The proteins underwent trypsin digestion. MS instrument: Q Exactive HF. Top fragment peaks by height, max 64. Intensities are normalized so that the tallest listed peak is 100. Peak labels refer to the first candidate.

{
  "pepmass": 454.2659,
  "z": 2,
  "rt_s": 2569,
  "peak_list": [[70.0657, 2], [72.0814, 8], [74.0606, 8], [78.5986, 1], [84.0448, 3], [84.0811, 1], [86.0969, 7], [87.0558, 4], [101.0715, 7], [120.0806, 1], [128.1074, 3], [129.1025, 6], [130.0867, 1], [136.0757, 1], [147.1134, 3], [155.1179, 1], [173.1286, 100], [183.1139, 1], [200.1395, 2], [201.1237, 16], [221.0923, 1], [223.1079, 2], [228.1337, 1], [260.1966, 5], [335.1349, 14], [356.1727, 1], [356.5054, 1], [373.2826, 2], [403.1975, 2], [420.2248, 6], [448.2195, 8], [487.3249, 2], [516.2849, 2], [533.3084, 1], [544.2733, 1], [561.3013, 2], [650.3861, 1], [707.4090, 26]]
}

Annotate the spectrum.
[(147.1134, "y1+"), (260.1966, "y2+"), (373.2826, "y3+"), (487.3249, "y4+"), (650.3861, "y5+"), (707.4090, "y6+"), (201.1237, "b2+"), (129.1025, "y1-H2O+"), (130.0867, "y1-NH3+"), (183.1139, "b2-H2O+"), (403.1975, "b4-H2O+"), (74.0606, "a1+"), (173.1286, "a2+"), (200.1395, "int(NI-CO)"), (221.0923, "int(GY)"), (228.1337, "int(NI)"), (335.1349, "int(GYN)"), (448.2195, "int(GYNI)"), (72.0814, "imm V"), (84.0811, "imm K-NH3"), (86.0969, "imm L/I"), (87.0558, "imm N"), (136.0757, "imm Y")]

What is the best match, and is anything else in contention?
TVGYNILK, almost certain